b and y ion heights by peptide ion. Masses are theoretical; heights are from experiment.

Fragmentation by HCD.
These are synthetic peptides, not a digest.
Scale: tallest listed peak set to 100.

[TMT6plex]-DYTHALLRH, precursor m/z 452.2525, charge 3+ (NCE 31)
156.077; 100 = y1 / 373.687; 85 = b4^2 / 609.383; 77 = y5 / 609.308; 71 = b3 / 538.346; 70 = y4 / 409.206; 51 = b5^2 / 345.197; 42 = b1 / 508.260; 34 = b2
425.262; 27 = y3 / 305.195; 25 = y5^2 / 600.340; 20 = b8^2 / 373.725; 15 = y6^2 / 465.748; 15 = b6^2 / 312.178; 10 = y2 / 746.442; 8 = y6 / 505.780; 7 = y8^2
817.404; 3 = b5

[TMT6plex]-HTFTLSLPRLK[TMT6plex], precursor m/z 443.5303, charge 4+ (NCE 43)
367.229; 100 = b1 / 471.819; 59 = y6^2 / 468.277; 41 = b2 / 184.118; 35 = b1^2 / 578.884; 33 = y8^2 / 528.361; 31 = y7^2 / 371.760; 28 = y4^2 / 376.276; 26 = y1
489.360; 23 = y2 / 234.642; 17 = b2^2 / 428.303; 9 = y5^2 / 615.345; 5 = b3 / 652.419; 3 = y9^2 / 742.514; 3 = y4 / 308.176; 2 = b3^2 / 386.259; 2 = y8^3
716.393; 2 = b4 / 942.630; 2 = y6 / 323.234; 1 = y3^2 / 358.700; 1 = b4^2

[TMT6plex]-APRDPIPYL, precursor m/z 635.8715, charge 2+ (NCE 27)
392.218; 100 = y3 / 440.266; 46 = b6^2 / 570.324; 46 = b8^2 / 669.388; 41 = b4 / 879.525; 40 = b6 / 301.207; 30 = b1 / 335.198; 30 = b4^2 / 488.793; 27 = b7^2
602.355; 20 = y5 / 970.536; 17 = y8 / 295.165; 9 = y2 / 554.361; 3 = b3 / 383.724; 2 = b5^2 / 505.302; 2 = y4

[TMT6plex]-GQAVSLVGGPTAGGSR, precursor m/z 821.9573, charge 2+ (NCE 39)
486.287; 100 = b3 / 672.388; 79 = b5 / 415.250; 77 = b2 / 1058.559; 70 = y12 / 585.356; 67 = b4 / 785.472; 65 = b6 / 759.374; 61 = y9 / 884.540; 52 = b7
858.443; 39 = y10 / 287.192; 38 = b1 / 175.119; 33 = y1 / 1157.627; 31 = y13 / 998.583; 30 = b9 / 1228.664; 29 = y14 / 941.562; 26 = b8 / 971.527; 25 = y11
702.353; 19 = y8 / 376.194; 15 = y4 / 447.231; 15 = y5 / 645.331; 15 = y7 / 1356.723; 12 = y15 / 319.172; 7 = y3 / 1196.684; 4 = b11 / 262.151; 3 = y2
548.279; 3 = y6 / 1267.721; 3 = b12